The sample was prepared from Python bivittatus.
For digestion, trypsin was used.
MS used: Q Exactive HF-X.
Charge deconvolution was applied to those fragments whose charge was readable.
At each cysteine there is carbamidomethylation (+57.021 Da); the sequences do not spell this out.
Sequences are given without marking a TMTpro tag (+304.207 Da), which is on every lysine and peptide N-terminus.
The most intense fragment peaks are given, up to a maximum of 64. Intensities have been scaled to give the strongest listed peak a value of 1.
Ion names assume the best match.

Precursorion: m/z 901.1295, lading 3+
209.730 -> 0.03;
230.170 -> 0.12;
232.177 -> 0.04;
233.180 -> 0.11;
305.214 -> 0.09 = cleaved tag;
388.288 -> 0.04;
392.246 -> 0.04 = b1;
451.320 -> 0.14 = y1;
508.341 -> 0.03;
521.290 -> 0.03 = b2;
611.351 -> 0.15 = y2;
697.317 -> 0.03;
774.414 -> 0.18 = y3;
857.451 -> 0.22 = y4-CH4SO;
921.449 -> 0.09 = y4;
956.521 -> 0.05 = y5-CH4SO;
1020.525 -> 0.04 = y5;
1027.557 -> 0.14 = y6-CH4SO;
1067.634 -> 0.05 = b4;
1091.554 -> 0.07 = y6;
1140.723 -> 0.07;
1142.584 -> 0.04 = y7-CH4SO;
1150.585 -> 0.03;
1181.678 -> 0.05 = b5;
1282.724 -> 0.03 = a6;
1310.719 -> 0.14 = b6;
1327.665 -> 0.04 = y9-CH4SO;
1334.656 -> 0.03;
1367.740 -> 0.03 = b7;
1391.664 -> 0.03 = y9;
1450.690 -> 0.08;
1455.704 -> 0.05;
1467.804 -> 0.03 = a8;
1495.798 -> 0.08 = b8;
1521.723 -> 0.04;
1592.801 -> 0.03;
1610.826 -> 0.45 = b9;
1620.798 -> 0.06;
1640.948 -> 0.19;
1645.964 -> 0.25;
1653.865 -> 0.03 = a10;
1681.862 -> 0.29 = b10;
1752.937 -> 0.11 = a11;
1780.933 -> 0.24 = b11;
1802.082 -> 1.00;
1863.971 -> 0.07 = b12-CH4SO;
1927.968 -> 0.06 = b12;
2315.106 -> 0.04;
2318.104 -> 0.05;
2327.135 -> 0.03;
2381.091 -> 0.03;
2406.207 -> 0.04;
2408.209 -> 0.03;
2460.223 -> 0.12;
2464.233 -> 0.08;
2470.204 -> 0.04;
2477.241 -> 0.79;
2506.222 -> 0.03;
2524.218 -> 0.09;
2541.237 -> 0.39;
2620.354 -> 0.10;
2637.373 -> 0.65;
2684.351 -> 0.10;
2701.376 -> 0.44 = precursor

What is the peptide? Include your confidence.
{"SENKNEGQDAVM(ox)YCK": "99%"}

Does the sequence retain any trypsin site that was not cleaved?
1, C-terminal to K4.